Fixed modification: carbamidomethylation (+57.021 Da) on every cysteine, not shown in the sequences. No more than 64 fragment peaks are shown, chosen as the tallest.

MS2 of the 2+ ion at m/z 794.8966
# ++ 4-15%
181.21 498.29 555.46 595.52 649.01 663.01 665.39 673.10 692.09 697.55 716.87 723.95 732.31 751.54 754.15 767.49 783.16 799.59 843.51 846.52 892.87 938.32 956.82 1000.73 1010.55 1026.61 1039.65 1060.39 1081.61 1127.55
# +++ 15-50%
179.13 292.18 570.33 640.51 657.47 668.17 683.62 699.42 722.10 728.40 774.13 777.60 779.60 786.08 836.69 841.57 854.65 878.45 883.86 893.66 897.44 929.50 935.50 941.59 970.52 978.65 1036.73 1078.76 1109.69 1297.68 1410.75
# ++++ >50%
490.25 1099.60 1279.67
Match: AVTEGAKAIEEPTIC - 99%
Molecular formula: C67H113N17O25S
Error: -1.7 ppm
Share of listed intensity explained: 39%
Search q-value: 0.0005
Organism: Pogona vitticeps
Neutral mass: 1587.779 Da
Order not fixed by the main ion series: A1-K7, P12-T13
Peaks accounted for: 179.13 [y1] | 292.18 [y2] | 490.25 [y4] | 657.47 [b7] | 728.40 [b8] | 786.08 [precursor-H2O 2+] | 841.57 [b9] | 970.52 [b10] | 1081.61 [b11-H2O] | 1099.60 [b11] | 1279.67 [b13-H2O] | 1297.68 [b13] | 1410.75 [b14]

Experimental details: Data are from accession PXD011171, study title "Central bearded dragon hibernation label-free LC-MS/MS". The sample originates from Pogona vitticeps. The proteins underwent trypsin digestion. Instrument used: Orbitrap Fusion Lumos. Fragment m/z values are accurate only to about 0.5.